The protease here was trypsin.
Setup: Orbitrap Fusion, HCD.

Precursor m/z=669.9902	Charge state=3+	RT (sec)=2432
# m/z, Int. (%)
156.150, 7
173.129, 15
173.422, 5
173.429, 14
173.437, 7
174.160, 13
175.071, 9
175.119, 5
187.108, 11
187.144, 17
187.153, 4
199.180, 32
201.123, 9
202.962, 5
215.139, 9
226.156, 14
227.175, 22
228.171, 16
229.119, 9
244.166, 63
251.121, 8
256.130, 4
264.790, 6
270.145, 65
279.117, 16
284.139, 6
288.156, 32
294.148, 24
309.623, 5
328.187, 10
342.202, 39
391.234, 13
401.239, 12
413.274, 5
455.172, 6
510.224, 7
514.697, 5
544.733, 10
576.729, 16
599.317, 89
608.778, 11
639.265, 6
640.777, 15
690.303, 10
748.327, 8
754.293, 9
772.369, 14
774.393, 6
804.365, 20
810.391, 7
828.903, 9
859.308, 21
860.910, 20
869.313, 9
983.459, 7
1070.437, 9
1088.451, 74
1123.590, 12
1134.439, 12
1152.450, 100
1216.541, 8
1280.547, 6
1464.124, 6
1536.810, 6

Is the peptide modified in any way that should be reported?
Yes. On the peptide: oxidation on M16.

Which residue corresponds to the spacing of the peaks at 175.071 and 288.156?
Delta = 113.085; match: leucine or isoleucine (L/I) (residue mass 113.084).

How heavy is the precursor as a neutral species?
Evaluating 3 × (m/z − 1.00728) gives 2006.949 Da.

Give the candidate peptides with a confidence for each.
SSILLDVKPWDDETDM(ox)K (99%)

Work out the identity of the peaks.
b2+ at 175.07, b3-H2O+ at 270.15, b3+ at 288.16, y2+ at 294.15, int. LDV at 328.19, int. LLD at 342.20, b4+ at 401.24, y4+ at 510.22, y9-CH4SO++ at 544.73, y9++ at 576.73, y10-CH4SO++ at 608.78, y5+ at 639.27, y10++ at 640.78, y6+ at 754.29, y13-CH4SO++ at 772.37, y13++ at 804.37, y14++ at 860.91, y7+ at 869.31, y9-CH4SO+ at 1088.45, y9-H2O+ at 1134.44, y9+ at 1152.45, y10-CH4SO+ at 1216.54, y10+ at 1280.55

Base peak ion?
The ion observed at m/z 1152.450 is y9+. It represents the last 9 residues (PWDDETDMK), charge 1+.